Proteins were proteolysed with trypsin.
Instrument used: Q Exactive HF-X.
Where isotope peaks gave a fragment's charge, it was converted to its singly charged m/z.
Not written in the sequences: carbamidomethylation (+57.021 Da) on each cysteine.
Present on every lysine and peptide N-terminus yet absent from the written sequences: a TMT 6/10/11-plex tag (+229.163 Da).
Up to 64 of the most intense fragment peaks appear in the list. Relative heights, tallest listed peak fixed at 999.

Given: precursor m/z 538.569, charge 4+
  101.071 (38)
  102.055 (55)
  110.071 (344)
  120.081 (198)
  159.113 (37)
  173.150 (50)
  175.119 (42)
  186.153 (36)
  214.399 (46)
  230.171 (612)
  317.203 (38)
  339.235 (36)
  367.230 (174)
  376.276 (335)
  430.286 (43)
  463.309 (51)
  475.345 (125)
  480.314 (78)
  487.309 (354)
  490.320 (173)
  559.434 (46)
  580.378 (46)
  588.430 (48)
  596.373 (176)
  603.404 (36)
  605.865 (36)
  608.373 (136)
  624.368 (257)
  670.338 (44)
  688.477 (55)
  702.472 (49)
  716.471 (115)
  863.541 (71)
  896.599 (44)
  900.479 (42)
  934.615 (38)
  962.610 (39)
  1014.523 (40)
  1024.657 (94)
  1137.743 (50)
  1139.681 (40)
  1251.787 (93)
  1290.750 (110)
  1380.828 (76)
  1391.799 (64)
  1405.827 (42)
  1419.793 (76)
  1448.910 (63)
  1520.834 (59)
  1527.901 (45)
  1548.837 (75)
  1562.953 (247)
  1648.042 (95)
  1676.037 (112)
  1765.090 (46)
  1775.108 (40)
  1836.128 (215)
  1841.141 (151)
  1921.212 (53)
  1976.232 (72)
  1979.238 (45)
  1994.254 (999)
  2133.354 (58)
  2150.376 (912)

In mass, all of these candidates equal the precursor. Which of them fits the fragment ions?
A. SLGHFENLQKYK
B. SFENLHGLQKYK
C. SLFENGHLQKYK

(A)
Series b and y, matched ions: 13 for A, 6 for B and 7 for C.

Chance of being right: 0.99
Fragment annotation: 376.276 y1 +K, 896.599 y3 +KY, 1024.657 y4 +Q, 1137.743 y5 +L, 1251.787 y6 +N, 1380.828 y7 +E, 1527.901 y8 +F, 317.203 b1 +S, 430.286 b2 +L, 487.309 b3 +G, 624.368 b4 +H, 900.479 b6 +FE, 1014.523 b7 +N, 596.373 a4, 101.071 imm(Q), 102.055 imm(E), 110.071 imm(H), 120.081 imm(F), 230.171 cleaved tag